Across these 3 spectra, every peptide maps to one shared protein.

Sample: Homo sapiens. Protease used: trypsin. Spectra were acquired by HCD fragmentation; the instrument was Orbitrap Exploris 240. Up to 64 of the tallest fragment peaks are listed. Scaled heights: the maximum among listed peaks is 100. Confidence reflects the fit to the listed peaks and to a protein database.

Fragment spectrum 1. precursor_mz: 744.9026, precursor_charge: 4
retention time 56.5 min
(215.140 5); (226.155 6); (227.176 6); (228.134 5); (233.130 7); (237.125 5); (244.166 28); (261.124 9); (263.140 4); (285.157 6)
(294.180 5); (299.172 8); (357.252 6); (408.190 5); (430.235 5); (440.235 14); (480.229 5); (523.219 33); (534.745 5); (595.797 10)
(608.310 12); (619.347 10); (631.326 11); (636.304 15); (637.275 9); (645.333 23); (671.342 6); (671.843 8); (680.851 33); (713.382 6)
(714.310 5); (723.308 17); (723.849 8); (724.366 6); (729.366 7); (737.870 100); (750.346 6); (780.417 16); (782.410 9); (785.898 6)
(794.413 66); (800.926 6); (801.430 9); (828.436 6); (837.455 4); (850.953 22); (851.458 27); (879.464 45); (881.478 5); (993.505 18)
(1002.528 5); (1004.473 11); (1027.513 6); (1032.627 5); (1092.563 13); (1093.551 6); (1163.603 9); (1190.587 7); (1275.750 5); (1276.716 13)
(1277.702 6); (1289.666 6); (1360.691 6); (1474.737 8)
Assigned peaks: 244.17 is y2+ +PK; 357.25 is y3+ +I; 619.35 is y5+ +FD; 782.41 is y6+ +Y; 879.46 is y7+ +P; 440.24 is y7++; 993.51 is y8+ +N; 1163.60 is y10+ +AV; 1190.59 is b9+; 595.80 is b9++; 1289.67 is b10+ +V; 645.33 is b10++; 1360.69 is b11+ +A; 680.85 is b11++; 1474.74 is b12+ +N; 737.87 is b12++; 794.41 is b13++ +I; 850.95 is b14++ +L; 226.16 is y2-H2O+; 671.84 is b11-H2O++; 785.90 is b13-NH3++; 227.18 is internal-IL; 228.13 is internal-NI; 233.13 is internal-PY-CO; 261.12 is internal-PY; 263.14 is internal-YV; 285.16 is internal-VAN; 299.17 is internal-ANI; 408.19 is internal-PYF; 523.22 is internal-PYFD; 636.30 is internal-PYFDI; 851.46 is b14++ iso1
Top hit: YSKDRIYTYVANILIAVNPYFDIPK
Certainty: 0.99
Runners-up: none close

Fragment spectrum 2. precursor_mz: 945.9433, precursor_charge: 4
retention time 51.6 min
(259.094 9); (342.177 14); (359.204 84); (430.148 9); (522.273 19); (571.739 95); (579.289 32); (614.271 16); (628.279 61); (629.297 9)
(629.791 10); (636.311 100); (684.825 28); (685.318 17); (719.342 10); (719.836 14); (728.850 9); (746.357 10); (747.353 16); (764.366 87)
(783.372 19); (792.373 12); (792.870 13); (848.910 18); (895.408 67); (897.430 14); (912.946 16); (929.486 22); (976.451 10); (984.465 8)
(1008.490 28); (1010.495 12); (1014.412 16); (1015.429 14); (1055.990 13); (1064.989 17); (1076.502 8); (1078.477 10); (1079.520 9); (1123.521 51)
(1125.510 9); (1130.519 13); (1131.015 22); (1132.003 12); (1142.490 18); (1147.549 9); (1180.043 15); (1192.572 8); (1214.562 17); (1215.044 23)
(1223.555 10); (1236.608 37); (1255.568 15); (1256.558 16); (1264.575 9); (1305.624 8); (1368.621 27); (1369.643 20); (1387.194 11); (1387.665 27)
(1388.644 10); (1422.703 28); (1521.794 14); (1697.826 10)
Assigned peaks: 359.20 is y3+ +PSR; 522.27 is y4+ +Y; 579.29 is y5+ +G; 636.31 is y6+ +G; 764.37 is y7+ +Q; 895.41 is y8+ +M; 1008.49 is y9+ +L; 1123.52 is y10+ +D; 1236.61 is y11+ +L; 1422.70 is y13+ +SV; 1521.79 is y14+ +V; 1014.41 is b9+; 1142.49 is b10+ +Q; 571.74 is b10++; 1255.57 is b11+ +I; 628.28 is b11++; 1368.62 is b12+ +L; 684.83 is b12++; 792.37 is b14++ +SQ; 848.91 is b15++ +L; 912.95 is b16++ +Q; 1064.99 is b19++ +C[+57.0215]SG; 1130.52 is b20++ +M; 1180.04 is b21++ +V; 1223.56 is b22++ +S; 342.18 is y3-NH3+; 746.36 is y7-H2O+; 747.35 is y7-NH3+; 1078.48 is b10-CH4SO+; 719.34 is b13-H2O++; 719.84 is b13-NH3++; 783.37 is b14-H2O++; 1055.99 is b19-H2O++; 1214.56 is b22-H2O++; 1215.04 is b22-NH3++; 1264.58 is b23-NH3++; 792.87 is b14++ iso1; 1131.02 is b20++ iso1
Top hit: M[+15.9949]TSHHFEGAQILSQLQC[+57.0215]SGMVSVLDLMQGGYPSR
Certainty: 0.95
Runners-up: none close

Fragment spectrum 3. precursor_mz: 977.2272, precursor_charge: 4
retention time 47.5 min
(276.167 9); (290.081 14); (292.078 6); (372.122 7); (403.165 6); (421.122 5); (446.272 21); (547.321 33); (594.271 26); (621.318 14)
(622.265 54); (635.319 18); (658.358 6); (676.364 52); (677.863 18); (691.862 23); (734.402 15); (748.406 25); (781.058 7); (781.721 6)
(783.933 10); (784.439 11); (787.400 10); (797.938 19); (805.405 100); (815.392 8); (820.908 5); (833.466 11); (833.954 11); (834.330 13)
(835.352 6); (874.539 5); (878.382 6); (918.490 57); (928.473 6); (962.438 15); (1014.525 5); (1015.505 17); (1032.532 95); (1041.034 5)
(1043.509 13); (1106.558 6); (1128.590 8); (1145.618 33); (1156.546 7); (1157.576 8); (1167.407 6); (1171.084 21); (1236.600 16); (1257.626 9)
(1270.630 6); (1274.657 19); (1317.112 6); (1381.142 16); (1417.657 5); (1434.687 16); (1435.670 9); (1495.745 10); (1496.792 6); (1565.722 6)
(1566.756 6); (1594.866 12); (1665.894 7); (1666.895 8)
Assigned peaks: 276.17 is y2+ +TR; 446.27 is y4+ +GL; 547.32 is y5+ +T; 676.36 is y6+ +E; 805.41 is y7+ +E; 918.49 is y8+ +L; 1032.53 is y9+ +N; 1145.62 is y10+ +L; 1274.66 is y11+ +E; 1434.69 is y12+ +C[+57.0215]; 1565.72 is y13+ +M; 372.12 is b3+ +[-17.0265]-QME; 622.27 is b5+ +LH; 962.44 is b8+ +PDK; 1156.55 is b10+ +PP; 635.32 is b11++ +I; 691.86 is b12++ +L; 748.41 is b13++ +L; 1594.87 is b14+ +V; 797.94 is b14++; 1665.89 is b15+ +A; 1041.03 is b19++; 1106.56 is b20++ +M; 1171.08 is b21++ +E; 781.06 is b21+++; 1236.60 is b22++ +M; 1381.14 is b24++ +C[+57.0215]E; 658.36 is y6-H2O+; 787.40 is y7-H2O+; 1014.53 is y9-H2O+; 1015.51 is y9-NH3+; 1128.59 is y10-NH3+; 1257.63 is y11-NH3+; 1417.66 is y12-NH3+; 594.27 is a5+; 290.08 is internal-C[+57.0215]E; 292.08 is internal-MC[+57.0215]; 403.17 is internal-C[+57.0215]EL; 421.12 is internal-EMC[+57.0215]; 1666.90 is b15+ iso1
Top hit: [-17.0265]-QMELHPDKPPILLVAGKDDMEMC[+57.0215]ELNLEETGLTR
Certainty: 0.99
Runners-up: none close

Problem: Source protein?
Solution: Unconventional myosin-VI (MYO6, Q9UM54).

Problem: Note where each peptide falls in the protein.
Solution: YSKDRIYTYVANILIAVNPYFDIPK (81-105), MTSHHFEGAQILSQLQCSGMVSVLDLMQGGYPSR (675-708), QMELHPDKPPILLVAGKDDMEMCELNLEETGLTR (1214-1247).

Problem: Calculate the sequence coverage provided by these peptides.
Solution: The sequence coverage is 93 of 1294 residues, equal to 7%.